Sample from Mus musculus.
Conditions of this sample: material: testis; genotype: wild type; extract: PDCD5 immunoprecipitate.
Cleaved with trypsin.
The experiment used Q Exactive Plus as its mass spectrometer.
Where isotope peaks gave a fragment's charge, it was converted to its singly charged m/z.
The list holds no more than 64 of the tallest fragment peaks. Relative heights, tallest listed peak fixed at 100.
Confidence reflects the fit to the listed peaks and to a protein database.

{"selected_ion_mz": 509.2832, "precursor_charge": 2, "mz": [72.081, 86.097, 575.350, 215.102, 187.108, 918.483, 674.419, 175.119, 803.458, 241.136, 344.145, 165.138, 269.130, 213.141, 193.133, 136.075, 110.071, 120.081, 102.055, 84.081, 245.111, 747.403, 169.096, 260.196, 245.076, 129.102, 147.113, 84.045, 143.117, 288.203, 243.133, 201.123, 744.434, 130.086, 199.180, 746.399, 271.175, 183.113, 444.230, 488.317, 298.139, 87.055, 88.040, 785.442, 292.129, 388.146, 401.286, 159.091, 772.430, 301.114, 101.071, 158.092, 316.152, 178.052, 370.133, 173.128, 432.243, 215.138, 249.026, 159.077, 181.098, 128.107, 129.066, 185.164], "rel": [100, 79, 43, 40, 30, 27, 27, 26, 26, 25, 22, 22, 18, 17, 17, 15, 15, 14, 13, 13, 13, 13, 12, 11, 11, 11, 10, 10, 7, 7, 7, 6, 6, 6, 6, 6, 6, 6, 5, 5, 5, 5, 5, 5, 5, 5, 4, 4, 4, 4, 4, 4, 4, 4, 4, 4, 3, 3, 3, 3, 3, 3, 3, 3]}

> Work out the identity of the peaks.
72.081  immonium V
86.097  immonium L/I
575.350  y5
215.102  b2
187.108  a2
918.483  y8
674.419  y6
175.119  y1
803.458  y7
344.145  b3
102.055  immonium E
245.076  internal DE
84.045  immonium E-H2O
288.203  y2
201.123  internal SL
271.175  y2-NH3
183.113  internal SL-H2O
488.317  y4
88.040  immonium D
785.442  y7-H2O
401.286  y3
158.092  y1-NH3
316.152  a3
173.128  internal SL-CO

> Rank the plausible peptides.
VDEVSSLLR - 99%

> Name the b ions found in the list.
b2 and b3.

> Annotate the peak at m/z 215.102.
Peak m/z 215.102 -> b2: the first 2 residues (VD), charge 1+.

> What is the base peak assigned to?
m/z 72.081, ion immonium V, the immonium ion of valine.